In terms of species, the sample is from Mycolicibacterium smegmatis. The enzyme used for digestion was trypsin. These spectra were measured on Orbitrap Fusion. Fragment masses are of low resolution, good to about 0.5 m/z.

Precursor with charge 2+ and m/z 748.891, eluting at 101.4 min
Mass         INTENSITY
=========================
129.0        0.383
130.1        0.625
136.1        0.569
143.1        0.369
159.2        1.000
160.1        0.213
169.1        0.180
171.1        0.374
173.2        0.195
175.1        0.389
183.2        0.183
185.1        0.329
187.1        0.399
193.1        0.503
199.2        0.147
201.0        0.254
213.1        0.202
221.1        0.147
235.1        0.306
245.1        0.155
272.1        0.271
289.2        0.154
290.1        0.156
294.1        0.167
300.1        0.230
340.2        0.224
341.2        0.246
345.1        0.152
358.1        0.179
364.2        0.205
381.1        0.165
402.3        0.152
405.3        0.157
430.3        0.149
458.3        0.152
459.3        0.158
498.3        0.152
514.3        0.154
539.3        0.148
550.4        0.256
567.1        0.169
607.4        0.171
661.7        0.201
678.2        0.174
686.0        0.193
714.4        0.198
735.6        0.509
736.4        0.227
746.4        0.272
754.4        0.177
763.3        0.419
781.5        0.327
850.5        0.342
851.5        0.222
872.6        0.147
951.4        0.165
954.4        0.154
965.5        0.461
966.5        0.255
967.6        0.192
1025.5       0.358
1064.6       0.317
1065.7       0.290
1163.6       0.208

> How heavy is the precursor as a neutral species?
Take the m/z, subtract 1.00728, multiply what remains by 2, and you get 1495.767 Da.

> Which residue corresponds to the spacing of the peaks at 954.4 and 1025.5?
The spacing comes out at 71.1. That corresponds to alanine (A), residue mass 71.0.

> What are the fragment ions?
a2+ (159.2), b2-H2O+ (169.1), y1+ (175.1), b2+ (187.1), b4-H2O+ (341.2), y4+ (550.4), y5+ (607.4), y6+ (754.4), y8+ (954.4), y9+ (1025.5)

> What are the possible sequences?
SVTALAAEFGFEVR - 0.99

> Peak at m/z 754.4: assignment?
It is y6+ at m/z 754.4: the last 6 residues (FGFEVR), charge 1+.

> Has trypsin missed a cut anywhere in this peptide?
Missed cleavages: none.

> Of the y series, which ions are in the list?
y1, y4, y5, y6, y8 and y9.